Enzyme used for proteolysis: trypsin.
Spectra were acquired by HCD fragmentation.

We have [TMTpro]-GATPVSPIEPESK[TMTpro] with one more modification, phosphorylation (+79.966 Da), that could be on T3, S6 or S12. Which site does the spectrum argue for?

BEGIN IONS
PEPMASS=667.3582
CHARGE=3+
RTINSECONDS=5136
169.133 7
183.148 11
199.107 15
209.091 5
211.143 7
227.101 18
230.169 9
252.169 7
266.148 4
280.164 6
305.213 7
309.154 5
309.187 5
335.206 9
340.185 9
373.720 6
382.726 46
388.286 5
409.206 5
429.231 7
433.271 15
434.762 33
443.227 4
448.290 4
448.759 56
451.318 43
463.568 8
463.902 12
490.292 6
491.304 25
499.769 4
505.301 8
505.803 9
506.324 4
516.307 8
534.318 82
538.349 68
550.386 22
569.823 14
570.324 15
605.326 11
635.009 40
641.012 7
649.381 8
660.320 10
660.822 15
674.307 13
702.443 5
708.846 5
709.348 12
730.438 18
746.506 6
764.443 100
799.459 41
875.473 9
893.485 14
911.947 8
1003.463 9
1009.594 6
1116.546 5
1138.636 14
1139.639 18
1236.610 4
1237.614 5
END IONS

Modified at S6: [TMTpro]-GATPVS[Phospho]PIEPESK[TMTpro]. The evidence from b3 at 534.318 and b5 at 730.438 fits S6 and not T3. Placement on S6 fits y4²⁺ at 382.726, y2 at 538.349 and y4 at 764.443; placement on S12 does not.

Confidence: very high, 99%
Identified fragments: internal PI-CO at 183.148, internal TP at 199.107, internal EP-H2O at 209.091, internal PI at 211.143, internal EP at 227.101, whole tag at 305.213, internal PIE at 340.185, y4-H2O²⁺ at 373.720, y4²⁺ at 382.726, b2 at 433.271, y1 at 451.318, a3 at 506.324, b3-H2O at 516.307, b3 at 534.318, y2 at 538.349, y3-H2O at 649.381, a5 at 702.443, b5 at 730.438, y4 at 764.443, b6-H3PO4 at 799.459, y5-H2O at 875.473, y5 at 893.485, b8-H3PO4 at 1009.594, b9-H3PO4 at 1138.636, b9-H3PO4 iso1 at 1139.639, b9 at 1236.610, b9 iso1 at 1237.614